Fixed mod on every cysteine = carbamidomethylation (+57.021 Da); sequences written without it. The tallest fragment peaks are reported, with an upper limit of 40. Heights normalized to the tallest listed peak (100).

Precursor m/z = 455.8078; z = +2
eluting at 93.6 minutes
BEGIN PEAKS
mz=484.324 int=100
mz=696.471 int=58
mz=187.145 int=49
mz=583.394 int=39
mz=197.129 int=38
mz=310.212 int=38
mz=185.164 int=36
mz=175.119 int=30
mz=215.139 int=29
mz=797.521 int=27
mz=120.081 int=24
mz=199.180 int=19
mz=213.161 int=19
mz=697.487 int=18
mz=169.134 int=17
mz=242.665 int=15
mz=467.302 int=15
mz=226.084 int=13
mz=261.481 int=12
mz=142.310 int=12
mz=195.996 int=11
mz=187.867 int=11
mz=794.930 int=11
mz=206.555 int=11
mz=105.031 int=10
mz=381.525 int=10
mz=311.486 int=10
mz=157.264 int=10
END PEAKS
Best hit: LTIVPVLR (0.99)
PTMs: none; Bond coverage: 5 of 7; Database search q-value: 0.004; Species: Cupriavidus metallidurans; Measured neutral mass: 909.601 Da; Residues the ladder does not order: P5-L7
Identified fragments:
175.119,y1
484.324,y4
242.665,y4^2+
583.394,y5
696.471,y6
797.521,y7
215.139,b2
467.302,y4-NH3
197.129,b2-H2O
310.212,b3-H2O
187.145,a2
185.164,internal IV-CO
213.161,internal IV

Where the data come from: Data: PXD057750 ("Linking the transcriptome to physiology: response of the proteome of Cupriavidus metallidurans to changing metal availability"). The sample originates from Cupriavidus metallidurans CH34. Recorded for this sample: medium: Tris-buffered mineral salt medium with sodium gluconate. Digest: trypsin. Mass spectrometer: Orbitrap Exploris 480. Fragmentation method: HCD.